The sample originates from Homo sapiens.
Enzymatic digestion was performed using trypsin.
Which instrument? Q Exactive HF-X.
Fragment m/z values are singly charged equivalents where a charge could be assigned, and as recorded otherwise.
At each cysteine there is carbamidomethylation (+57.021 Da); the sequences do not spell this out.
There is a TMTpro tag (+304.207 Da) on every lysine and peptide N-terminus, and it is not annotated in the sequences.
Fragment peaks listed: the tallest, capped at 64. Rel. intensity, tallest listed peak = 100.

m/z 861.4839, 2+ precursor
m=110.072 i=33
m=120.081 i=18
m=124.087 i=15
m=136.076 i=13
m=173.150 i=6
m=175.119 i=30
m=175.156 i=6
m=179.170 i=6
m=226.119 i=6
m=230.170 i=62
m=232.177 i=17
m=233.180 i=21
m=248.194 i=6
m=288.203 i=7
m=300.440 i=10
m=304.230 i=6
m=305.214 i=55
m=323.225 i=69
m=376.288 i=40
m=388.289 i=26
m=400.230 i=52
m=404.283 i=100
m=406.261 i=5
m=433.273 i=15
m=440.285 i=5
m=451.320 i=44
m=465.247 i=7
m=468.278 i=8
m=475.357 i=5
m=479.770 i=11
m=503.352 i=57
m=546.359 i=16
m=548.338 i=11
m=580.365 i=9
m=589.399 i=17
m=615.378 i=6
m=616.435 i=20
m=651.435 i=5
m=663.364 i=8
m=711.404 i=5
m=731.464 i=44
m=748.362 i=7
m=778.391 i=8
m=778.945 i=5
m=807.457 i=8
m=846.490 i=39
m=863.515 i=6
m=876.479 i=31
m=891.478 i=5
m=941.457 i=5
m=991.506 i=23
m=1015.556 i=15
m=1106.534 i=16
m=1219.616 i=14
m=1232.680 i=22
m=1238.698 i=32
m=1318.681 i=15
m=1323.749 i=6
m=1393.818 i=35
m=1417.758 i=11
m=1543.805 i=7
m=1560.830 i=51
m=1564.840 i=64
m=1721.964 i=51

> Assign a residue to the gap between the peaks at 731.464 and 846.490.
The two peaks differ by 115.026; this matches aspartate (D), residue mass 115.027.

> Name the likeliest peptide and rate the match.
1. VVLDDKDYF (0.99)

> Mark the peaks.
120.081: imm(F), 136.076: imm(Y), 305.214: whole tag, 376.288: a1, 404.283: b1, 475.357: a2, 503.352: b2, 616.435: b3, 663.364: DDK internal, 711.404: KDY internal, 731.464: b4, 778.391: DDKD internal, 778.945: b8++, 846.490: b5, 876.479: y4, 991.506: y5, 1106.534: y6, 1219.616: y7, 1318.681: y8, 1393.818: b7, 1721.964: precursor